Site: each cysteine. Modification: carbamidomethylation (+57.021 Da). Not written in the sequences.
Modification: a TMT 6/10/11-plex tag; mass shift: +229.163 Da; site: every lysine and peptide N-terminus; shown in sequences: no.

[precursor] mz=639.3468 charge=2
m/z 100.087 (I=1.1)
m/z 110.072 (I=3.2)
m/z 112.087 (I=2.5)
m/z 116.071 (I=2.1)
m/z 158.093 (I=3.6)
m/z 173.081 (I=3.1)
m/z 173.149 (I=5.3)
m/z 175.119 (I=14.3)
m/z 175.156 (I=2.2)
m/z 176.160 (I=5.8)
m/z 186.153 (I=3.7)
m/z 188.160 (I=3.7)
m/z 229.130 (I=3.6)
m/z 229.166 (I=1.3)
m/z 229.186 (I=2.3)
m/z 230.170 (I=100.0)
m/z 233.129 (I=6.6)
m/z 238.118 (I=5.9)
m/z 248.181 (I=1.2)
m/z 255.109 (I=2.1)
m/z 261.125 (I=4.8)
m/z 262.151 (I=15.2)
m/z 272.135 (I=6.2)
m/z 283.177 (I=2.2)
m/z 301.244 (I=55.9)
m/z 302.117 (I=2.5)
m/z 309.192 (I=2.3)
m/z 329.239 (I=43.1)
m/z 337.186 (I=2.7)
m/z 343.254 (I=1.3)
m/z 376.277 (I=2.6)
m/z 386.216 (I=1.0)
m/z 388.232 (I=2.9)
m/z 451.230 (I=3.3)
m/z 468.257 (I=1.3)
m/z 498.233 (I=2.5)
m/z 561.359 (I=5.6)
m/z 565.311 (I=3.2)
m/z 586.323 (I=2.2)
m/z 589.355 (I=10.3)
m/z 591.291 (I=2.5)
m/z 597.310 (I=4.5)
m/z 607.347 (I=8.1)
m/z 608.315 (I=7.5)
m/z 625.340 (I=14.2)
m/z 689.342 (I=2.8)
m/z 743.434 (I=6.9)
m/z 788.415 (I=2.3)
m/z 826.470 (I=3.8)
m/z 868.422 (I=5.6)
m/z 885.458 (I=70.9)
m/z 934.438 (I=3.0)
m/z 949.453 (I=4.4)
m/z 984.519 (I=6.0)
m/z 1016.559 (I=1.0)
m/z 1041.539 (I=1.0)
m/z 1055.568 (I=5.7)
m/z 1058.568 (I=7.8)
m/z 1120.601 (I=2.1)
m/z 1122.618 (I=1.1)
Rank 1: VPYPGM[+15.9949]VNR
Confidence: very likely
Runners-up: none in contention
Modifications: oxidation on M6 | Error: -0.8 ppm | Share of listed intensity explained: 71% | Cleavages seen: 5 of 8 | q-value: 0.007 | Precursor neutral mass: 1276.679 Da
Matched peaks: 175.119 [y1], 388.232 [y3], 689.342 [y6], 949.453 [y8], 329.239 [b1], 589.355 [b3], 743.434 [b5], 158.093 [y1-NH3], 272.135 [y2-NH3], 625.340 [y6-CH4SO], 885.458 [y8-CH4SO], 826.470 [b6-CH4SO], 301.244 [a1], 561.359 [a3], 607.347 [p-CH4SO^2], 302.117 [int(PGM[+15.9949])], 112.087 [imm R-NH3], 230.170 [whole tag]

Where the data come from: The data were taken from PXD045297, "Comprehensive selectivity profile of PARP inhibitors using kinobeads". The analysed material came from Homo sapiens. Experimental condition: material: lysate mix of HEK293, K-562, HepG2 cells and placenta; method: kinobeads pull-down, TMT labelled. Cleaved with trypsin.